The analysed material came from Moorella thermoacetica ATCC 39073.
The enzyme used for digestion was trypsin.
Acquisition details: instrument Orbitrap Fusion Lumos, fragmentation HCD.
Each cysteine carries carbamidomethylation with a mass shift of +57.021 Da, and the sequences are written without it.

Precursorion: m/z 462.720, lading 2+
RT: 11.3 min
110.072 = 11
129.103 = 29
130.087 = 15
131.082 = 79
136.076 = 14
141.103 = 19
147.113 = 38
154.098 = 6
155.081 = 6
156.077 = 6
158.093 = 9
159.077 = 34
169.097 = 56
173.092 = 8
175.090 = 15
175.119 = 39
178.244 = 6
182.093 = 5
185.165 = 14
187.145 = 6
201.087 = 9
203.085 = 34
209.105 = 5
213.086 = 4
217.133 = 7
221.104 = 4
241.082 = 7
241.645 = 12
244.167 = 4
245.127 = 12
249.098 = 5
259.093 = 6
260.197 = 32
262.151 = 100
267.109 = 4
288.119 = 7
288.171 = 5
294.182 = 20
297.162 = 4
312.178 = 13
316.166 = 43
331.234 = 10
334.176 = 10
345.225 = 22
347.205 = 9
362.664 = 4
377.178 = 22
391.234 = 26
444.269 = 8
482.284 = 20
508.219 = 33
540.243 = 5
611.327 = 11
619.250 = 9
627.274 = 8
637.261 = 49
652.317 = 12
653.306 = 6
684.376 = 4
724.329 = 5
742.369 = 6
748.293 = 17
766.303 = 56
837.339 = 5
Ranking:
  [Gln->pyro-Glu]-QAMEHGLR, probability 90%
Mods: cyclisation to pyroglutamate on the N-terminus; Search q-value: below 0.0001; Protein match: Small ribosomal subunit protein uS11 (rpsK, Q2RFS4); Location: 74-81; Protein's organism: Moorella thermoacetica; Measured neutral mass: 923.425 Da; Residues whose order the peaks leave open: Q1-A2, G6-L7
Fragment annotation:
Imm-H: 110.072
a2: 155.081
y1-NH3: 158.093
y1: 175.119
y4++: 241.645
y5-H2O++: 297.162
y3: 345.225
y4: 482.284
y5: 611.327
y6: 742.369